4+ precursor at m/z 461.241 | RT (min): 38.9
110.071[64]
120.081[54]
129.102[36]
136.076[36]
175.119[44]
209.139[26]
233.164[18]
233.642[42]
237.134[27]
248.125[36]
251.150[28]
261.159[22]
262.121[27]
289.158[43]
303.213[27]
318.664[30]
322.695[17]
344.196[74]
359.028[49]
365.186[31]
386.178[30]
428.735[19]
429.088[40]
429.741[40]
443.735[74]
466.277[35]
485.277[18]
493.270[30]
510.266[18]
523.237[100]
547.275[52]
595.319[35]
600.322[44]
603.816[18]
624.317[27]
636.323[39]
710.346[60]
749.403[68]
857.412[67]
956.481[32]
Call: NRN(deam)HLLHVFDEYKR
Conf.: 0.65
Other candidates: N(deam)RNHLLHVFDEYKR, 0.35
Localization is not certain.
From protein: Annexin A4 (ANXA4, P09525)
Taxon: Homo sapiens
Annotation for the leading candidate:
| m/z | ion |
|---|---|
| 175.119 | y1 |
| 303.213 | y2 |
| 466.277 | y3 |
| 233.642 | y3^2+ |
| 595.319 | y4 |
| 710.346 | y5 |
| 857.412 | y6 |
| 956.481 | y7 |
| 547.275 | y8^2+ |
| 365.186 | y8^3+ |
| 603.816 | y9^2+ |
| 386.178 | b3 |
| 523.237 | b4 |
| 262.121 | b4^2+ |
| 636.323 | b5 |
| 318.664 | b5^2+ |
| 749.403 | b6 |
| 443.735 | b7^2+ |
| 493.270 | b8^2+ |
| 624.317 | b10^2+ |
| 289.158 | y4-H2O^2+ |
| 209.139 | internal HV-CO |
| 237.134 | internal HV |
| 251.150 | internal HL |
| 110.071 | immonium H |
| 120.081 | immonium F |
| 136.076 | immonium Y |

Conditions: The sample comes from Homo sapiens. The sample was digested using trypsin. Fragmentation type: HCD.